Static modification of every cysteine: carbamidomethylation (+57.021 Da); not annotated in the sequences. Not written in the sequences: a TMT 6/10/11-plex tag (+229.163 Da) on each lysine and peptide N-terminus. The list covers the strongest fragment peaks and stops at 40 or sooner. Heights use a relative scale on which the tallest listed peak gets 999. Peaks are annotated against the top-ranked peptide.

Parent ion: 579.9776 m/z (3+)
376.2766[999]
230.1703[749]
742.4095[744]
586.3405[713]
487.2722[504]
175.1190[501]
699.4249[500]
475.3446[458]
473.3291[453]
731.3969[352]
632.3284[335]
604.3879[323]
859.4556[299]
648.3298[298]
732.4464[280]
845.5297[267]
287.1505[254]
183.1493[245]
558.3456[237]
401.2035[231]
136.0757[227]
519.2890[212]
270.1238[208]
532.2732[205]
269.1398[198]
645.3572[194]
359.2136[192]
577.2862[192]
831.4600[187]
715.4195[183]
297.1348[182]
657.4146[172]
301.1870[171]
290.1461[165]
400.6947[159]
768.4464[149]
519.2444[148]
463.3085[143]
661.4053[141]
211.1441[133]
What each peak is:
  230.17 whole tag
  742.41 y6
  586.34 b3
  487.27 b2
  175.12 y1
  699.42 b4
  859.46 b5
  558.35 a3
  532.27 y4
  645.36 y5
  359.21 b1
  831.46 a5
  290.15 y2
First choice: EQVLCHPLLEDR, firm
Modified residues: only the fixed ones
Molecular formula: C72[13C]4H125N20[15N]O23S
Calculated mass: 1736.9082 Da
Intensity explained: 42%
Bond coverage: 10 of 11
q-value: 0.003
Protein match: Chromodomain-helicase-DNA-binding protein 8 (Chd8, Q9JIX5)
Location: 1898-1909
Organism: Rattus norvegicus
Observed mass: 1736.911 Da
Stretches of unproven order: L9-E10

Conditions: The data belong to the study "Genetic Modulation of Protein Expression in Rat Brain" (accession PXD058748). This sample is of Rattus norvegicus origin. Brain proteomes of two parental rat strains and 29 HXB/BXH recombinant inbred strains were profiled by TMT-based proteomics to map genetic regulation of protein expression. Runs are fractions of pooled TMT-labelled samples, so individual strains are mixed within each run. Sample conditions: material: whole brain. The peptides come from proteins digested with trypsin. Fragmentation was carried out by HCD, with Orbitrap Fusion as the instrument.